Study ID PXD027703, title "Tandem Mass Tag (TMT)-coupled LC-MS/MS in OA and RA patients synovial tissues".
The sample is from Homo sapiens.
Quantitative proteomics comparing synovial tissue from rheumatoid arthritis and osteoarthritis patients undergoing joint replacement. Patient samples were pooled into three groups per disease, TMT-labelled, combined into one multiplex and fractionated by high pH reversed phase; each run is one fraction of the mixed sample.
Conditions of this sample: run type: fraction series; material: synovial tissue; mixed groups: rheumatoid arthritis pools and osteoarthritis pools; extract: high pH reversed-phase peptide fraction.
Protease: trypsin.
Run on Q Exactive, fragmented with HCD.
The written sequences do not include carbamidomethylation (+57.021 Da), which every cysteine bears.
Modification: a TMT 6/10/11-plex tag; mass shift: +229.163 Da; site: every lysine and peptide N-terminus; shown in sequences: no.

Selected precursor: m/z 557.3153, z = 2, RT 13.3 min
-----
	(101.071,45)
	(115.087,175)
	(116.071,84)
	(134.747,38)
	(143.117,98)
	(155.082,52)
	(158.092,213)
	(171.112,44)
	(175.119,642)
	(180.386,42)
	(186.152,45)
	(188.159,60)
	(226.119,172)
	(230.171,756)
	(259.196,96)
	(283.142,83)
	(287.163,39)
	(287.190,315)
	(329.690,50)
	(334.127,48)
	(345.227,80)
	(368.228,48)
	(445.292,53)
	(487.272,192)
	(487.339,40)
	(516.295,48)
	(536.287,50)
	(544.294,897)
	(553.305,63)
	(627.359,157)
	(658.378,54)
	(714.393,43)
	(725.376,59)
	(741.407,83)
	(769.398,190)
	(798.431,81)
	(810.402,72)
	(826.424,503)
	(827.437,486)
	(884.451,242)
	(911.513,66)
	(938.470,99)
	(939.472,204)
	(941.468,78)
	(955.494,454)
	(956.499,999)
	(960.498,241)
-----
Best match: GP(+15.99)SGPQGIR
P(correct): 90%
Calculated monoisotopic mass: 1112.6141 Da
Explained intensity: 62%
Cleavages seen: 7 of 8
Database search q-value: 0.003
From protein: Collagen alpha-2(I) chain (COL1A2, P08123)
Observed mass: 1112.616 Da
Order taken from the database: P5-Q6
Annotated peaks: 544.294 = b4, 230.171 = whole tag, 175.119 = y1, 826.424 = b7, 827.437 = y8, 287.190 = b1, 158.092 = y1-NH3, 487.272 = b3, 769.398 = b6, 226.119 = int. PQ, 627.359 = y6, 143.117 = int. GI-CO, 259.196 = a1, 283.142 = int. GPQ, 741.407 = a6, 798.431 = a7, 345.227 = y3, 810.402 = y8-NH3, 553.305 = y5-NH3, 155.082 = int. GP, 516.295 = a4, 101.071 = Q immonium, 171.112 = int. GI, 714.393 = y7